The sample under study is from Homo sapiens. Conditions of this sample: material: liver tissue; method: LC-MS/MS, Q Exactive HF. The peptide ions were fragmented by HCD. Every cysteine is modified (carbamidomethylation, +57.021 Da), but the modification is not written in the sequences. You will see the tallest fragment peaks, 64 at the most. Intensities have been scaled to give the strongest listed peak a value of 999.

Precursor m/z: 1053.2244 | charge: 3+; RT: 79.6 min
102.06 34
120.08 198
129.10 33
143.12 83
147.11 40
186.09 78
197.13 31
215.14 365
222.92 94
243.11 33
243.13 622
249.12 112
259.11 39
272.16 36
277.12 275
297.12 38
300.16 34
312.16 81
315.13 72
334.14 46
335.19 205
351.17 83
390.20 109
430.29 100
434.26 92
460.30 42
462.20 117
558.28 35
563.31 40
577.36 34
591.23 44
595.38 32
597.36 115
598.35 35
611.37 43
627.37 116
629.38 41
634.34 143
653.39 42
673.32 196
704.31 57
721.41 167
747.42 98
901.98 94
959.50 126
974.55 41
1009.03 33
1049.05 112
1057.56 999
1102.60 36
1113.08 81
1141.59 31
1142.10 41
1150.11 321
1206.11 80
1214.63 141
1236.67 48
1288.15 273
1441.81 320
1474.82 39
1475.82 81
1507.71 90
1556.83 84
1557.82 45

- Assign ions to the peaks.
    147.11 y1 +K
  335.19 y3 +ST
  434.26 y4 +V
  563.31 y5 +E
  634.34 y6 +A
  747.42 y7 +I
  974.55 y9 +NL
  1102.60 y10 +Q
  1441.81 y13 +PNK
  721.41 y13++
  1556.83 y14 +D
  901.98 y16++ +FV
  959.50 y17++ +D
  1009.03 y18++ +V
  1057.56 y19++ +P
  1150.11 y21++ +GQ
  1214.63 y22++ +E
  1288.15 y23++ +F
  1141.59 b10
  1206.11 b21++
  129.10 y1-H2O
  1049.05 y19-NH3++
  1113.08 y20-NH3++
  186.09 internal GQ
  197.13 internal PV
  215.14 internal IE-CO
  243.11 internal QN
  243.13 internal IE
  249.12 internal EF-CO
  259.11 internal EF-H2O
  277.12 internal EF
  297.12 internal EGQ-H2O
  300.16 internal AEV
  312.16 internal PVD
  315.13 internal EGQ
  334.14 internal FEG
  390.20 internal IEF
  462.20 internal FEGQ
  673.32 internal PVDFVD
  102.06 imm. E
  120.08 imm. F

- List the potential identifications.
  [+42.0106]-LGKIEFEGQPVDFVDPNKQNLIAEVSTK
Confidence in the match: 0.98

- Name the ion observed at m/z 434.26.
  What appears at m/z 434.26 is y4, namely the last 4 residues (VSTK), charge 1+.